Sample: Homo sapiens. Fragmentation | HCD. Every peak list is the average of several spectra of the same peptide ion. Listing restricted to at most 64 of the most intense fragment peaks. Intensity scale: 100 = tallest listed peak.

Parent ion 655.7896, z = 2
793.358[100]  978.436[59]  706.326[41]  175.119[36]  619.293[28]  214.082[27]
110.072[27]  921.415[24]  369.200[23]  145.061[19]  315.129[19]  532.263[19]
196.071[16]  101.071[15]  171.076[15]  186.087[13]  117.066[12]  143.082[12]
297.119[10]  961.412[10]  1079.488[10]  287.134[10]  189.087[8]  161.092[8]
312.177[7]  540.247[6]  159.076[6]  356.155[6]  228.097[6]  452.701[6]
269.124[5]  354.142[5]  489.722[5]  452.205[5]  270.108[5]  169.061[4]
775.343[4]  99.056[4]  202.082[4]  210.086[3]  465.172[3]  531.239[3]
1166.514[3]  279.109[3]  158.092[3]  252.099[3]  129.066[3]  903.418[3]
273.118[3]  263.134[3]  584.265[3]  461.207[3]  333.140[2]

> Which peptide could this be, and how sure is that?
1. GSSTGQSSSYGHR (very high, 99%)

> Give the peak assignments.
101.071 -> Imm-Q; 110.072 -> Imm-H; 117.066 -> a2; 145.061 -> b2; 158.092 -> y1-NH3; 159.076 -> internal-TG; 161.092 -> internal-ST-CO; 171.076 -> internal-ST-H2O; 175.119 -> y1; 186.087 -> internal-GQ; 189.087 -> internal-ST; 214.082 -> b3-H2O; 269.124 -> internal-TGQ-H2O; 273.118 -> internal-GQS; 287.134 -> internal-TGQ; 312.177 -> y2; 315.129 -> b4-H2O; 333.140 -> b4; 369.200 -> y3; 452.205 -> y8-H2O^2; 452.701 -> y8-NH3^2; 461.207 -> y8^2; 489.722 -> y9^2; 531.239 -> y10-H2O^2; 532.263 -> y4; 540.247 -> y10^2; 619.293 -> y5; 706.326 -> y6; 775.343 -> y7-H2O; 793.358 -> y7; 921.415 -> y8; 961.412 -> y9-NH3; 978.436 -> y9; 1079.488 -> y10; 1166.514 -> y11

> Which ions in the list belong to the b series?
b2 and b4.

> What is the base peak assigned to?
The ion at m/z 793.358 is y7, corresponding to the last 7 residues (SSSYGHR), charge 1+.

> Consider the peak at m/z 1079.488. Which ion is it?
It is y10 at m/z 1079.488: the last 10 residues (TGQSSSYGHR), charge 1+.